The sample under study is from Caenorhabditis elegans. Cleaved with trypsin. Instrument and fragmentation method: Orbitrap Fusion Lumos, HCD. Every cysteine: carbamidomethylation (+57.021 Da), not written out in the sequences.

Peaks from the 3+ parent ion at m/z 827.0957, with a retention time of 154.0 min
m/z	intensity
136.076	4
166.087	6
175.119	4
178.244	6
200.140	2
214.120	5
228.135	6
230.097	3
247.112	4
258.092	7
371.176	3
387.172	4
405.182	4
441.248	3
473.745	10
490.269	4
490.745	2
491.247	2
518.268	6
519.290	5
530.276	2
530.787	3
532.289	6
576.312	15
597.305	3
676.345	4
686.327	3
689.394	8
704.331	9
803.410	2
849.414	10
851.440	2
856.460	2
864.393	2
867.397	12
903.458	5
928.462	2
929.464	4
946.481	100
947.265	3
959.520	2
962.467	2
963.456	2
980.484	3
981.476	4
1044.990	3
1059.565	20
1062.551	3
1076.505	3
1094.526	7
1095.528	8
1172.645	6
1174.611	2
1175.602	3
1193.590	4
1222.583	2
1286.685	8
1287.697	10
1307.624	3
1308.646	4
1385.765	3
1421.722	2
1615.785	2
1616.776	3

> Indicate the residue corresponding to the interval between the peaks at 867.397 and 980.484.
Peak-to-peak difference 113.087; matches leucine or isoleucine (L/I), residue mass 113.084.

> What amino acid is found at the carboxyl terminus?
R (arginine).

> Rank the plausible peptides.
1) VM[Oxidation]SALGEYLNVNILPCIGGTSVR (99%)

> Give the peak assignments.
{"imm Y": 136.076, "y1": 175.119, "LN-CO internal": 200.140, "NV internal": 214.120, "LN internal": 228.135, "PC-CO internal": 230.097, "b2": 247.112, "PC internal": 258.092, "LPC internal": 371.176, "b4-H2O": 387.172, "b4": 405.182, "LNVN internal": 441.248, "y9++": 473.745, "a5": 490.269, "b5": 518.268, "y5": 519.290, "y10++": 530.276, "y6": 576.312, "b7-H2O": 686.327, "y7": 689.394, "b7": 704.331, "y8": 849.414, "b8": 867.397, "y9-H2O": 928.462, "y9-NH3": 929.464, "y9": 946.481, "b9-H2O": 962.467, "b9": 980.484, "y10": 1059.565, "b10-H2O": 1076.505, "b10": 1094.526, "b10 13C": 1095.528, "y11": 1172.645, "b11": 1193.590, "y12": 1286.685, "y12 13C": 1287.697, "b12": 1307.624, "y13": 1385.765}

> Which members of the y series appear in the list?
y1, y5, y6, y7, y8, y9, y10, y11, y12 and y13.

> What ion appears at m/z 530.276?
Identity of m/z 530.276: y10++ - the last 10 residues (LPCIGGTSVR), charge 2+.

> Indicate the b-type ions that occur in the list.
b2, b4, b5, b7, b8, b9, b10, b11 and b12.